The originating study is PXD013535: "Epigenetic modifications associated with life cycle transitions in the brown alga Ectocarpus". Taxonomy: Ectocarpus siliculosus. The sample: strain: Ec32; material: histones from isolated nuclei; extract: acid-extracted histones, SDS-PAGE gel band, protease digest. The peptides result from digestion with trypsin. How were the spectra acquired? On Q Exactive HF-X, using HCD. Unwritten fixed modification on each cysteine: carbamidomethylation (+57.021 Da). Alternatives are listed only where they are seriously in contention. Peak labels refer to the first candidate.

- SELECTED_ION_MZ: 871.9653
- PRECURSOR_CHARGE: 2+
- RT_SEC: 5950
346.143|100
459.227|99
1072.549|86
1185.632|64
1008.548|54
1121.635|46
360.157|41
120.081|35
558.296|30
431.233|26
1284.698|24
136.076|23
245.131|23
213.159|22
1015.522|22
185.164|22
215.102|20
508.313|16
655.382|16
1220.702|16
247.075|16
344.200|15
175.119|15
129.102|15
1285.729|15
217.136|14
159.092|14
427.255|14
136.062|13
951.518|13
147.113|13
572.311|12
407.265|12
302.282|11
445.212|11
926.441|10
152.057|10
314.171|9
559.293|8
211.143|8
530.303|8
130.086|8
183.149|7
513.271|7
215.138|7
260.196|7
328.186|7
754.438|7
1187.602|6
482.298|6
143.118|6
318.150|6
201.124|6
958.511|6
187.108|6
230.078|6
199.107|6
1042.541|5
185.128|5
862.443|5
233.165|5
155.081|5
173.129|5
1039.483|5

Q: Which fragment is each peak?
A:
y1+: 147.113
y2+: 260.196
y3+: 407.265
y4+: 508.313
y5+: 655.382
y8+: 958.511
y9+: 1015.522
y10+: 1072.549
y11+: 1185.632
y12+: 1284.698
b2+: 215.102
b3+: 346.143
b4+: 459.227
b5+: 558.296
y1-H2O+: 129.102
y1-NH3+: 130.086
y10-CH4SO+: 1008.548
y11-CH4SO+: 1121.635
y12-CH4SO+: 1220.702
a2+: 187.108
a3+: 318.150
a4+: 431.233
a5+: 530.303
internal-LV-CO: 185.164
internal-LV: 213.159
internal-ML-CO: 217.136
internal-ML: 245.131
internal-DM: 247.075
internal-MLV: 344.200
internal-DML: 360.157
imm. F: 120.081

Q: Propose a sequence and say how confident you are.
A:
1) VDMLVIGGGM[Oxidation]VFTFLK (99%)

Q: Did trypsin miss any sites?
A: Missed sites: 0.

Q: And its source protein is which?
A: Phosphoglycerate kinase (PGK, D8LEV5), residues 302 to 317.

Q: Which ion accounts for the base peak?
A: The ion at m/z 346.143 is b3+, corresponding to the first 3 residues (VDM), charge 1+.

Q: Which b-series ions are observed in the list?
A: b2, b3, b4 and b5.